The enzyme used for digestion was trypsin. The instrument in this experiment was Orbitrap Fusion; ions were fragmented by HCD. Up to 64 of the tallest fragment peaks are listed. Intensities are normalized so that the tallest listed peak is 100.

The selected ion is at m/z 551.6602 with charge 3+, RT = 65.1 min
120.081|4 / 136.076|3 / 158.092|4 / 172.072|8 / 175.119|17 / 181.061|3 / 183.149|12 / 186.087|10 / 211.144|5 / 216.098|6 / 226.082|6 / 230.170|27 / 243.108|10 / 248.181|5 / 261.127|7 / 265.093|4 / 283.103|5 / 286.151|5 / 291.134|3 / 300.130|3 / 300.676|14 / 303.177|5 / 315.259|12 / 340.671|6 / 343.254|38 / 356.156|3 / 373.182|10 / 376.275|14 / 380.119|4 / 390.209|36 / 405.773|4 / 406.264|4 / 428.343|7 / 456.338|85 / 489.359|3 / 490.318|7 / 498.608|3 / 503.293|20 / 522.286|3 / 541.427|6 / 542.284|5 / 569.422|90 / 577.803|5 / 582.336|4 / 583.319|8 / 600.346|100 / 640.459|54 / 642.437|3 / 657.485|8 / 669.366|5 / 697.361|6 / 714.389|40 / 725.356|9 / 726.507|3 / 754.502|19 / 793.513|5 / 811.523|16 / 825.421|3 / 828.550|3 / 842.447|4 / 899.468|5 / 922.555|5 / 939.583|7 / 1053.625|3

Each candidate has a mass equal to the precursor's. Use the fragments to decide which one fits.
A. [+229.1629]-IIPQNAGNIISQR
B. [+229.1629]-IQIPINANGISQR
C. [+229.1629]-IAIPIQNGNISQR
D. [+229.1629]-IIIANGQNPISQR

Answer: D
Series b and y, matched ions: 6 for A, 5 for B, 5 for C and 17 for D.

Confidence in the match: 99%
Interpreted peaks:
y1-NH3	158.092
int NG	172.072
y1	175.119
int PI-CO	183.149
int AN	186.087
int PI	211.144
int SQ	216.098
tag ion	230.170
int QN	243.108
y2-NH3	286.151
int NGQ	300.130
y5++	300.676
y2	303.177
a1	315.259
b1	343.254
y3-NH3	373.182
y3	390.209
a2	428.343
b2	456.338
y4	503.293
a3	541.427
b3	569.422
y5-H2O	582.336
y5-NH3	583.319
y5	600.346
b4	640.459
y6-NH3	697.361
y6	714.389
a5	726.507
b5	754.502
b6-H2O	793.513
b6	811.523
y7-NH3	825.421
y7	842.447
y8	899.468
b7-NH3	922.555
b7	939.583
b8	1053.625